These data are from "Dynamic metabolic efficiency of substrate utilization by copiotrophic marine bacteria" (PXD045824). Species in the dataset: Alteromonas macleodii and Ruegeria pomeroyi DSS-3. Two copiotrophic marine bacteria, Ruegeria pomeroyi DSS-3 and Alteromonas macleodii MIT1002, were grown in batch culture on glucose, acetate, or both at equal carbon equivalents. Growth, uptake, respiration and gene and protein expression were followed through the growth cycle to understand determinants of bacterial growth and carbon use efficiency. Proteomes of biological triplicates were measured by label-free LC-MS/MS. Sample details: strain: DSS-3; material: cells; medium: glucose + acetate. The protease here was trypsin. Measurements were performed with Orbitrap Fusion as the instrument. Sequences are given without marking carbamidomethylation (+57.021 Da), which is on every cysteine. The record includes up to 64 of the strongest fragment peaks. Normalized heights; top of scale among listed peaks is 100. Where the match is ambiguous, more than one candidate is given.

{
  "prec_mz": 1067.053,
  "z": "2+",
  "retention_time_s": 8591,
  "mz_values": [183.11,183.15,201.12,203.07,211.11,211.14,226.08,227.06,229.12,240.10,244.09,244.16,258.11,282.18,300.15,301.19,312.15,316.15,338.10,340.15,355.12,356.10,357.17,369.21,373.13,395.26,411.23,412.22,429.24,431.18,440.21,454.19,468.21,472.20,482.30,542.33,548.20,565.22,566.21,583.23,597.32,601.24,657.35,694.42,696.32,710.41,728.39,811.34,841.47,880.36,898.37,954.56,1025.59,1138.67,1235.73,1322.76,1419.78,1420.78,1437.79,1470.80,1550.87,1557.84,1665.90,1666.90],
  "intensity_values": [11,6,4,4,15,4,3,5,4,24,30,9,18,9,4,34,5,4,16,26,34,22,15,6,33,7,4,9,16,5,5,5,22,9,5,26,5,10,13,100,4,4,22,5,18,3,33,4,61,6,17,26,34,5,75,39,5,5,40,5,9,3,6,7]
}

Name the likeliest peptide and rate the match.
* (-17.03)-QVEQDLDSPIAILADLQGPK (0.99)

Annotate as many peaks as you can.
y2: 244.16
y3: 301.19
y4: 429.24
y5: 542.33
y6: 657.35
y7: 728.39
y8: 841.47
y9: 954.56
y10: 1025.59
y11: 1138.67
y12: 1235.73
y13: 1322.76
y14: 1437.79
y15: 1550.87
y16: 1665.90
b2: 211.11
b3: 340.15
b4: 468.21
b5: 583.23
b6: 696.32
b7: 811.34
b8: 898.37
y4-H2O: 411.23
y4-NH3: 412.22
y14-H2O: 1419.78
b5-H2O: 565.22
b5-NH3: 566.21
b8-H2O: 880.36
a2: 183.11
a3: 312.15
a4: 440.21
internal-PI-CO: 183.15
internal-VE-CO: 201.12
internal-DS: 203.07
internal-PI: 211.14
internal-VE: 229.12
internal-EQ-H2O: 240.10
internal-QD: 244.09
internal-EQ: 258.11
internal-PIA: 282.18
internal-LAD: 300.15
internal-LDS: 316.15
internal-EQD-H2O: 355.12
internal-VEQ: 357.17
internal-SPIA: 369.21
internal-EQD: 373.13
internal-PIAI: 395.26
internal-DLDS: 431.18
internal-VEQD: 472.20
y14-H2O+i: 1420.78
y16+i: 1666.90

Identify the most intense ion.
The peak at m/z 583.23 is the ion b5, which here means the first 5 residues (QVEQD), charge 1+.

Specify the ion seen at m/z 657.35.
At m/z 657.35 the ion is y6, which denotes the last 6 residues (DLQGPK), charge 1+.

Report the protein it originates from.
Pyruvate kinase (pyk, Q5LMG3, Ruegeria pomeroyi), residues 55 to 74.

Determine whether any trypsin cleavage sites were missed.
None were missed.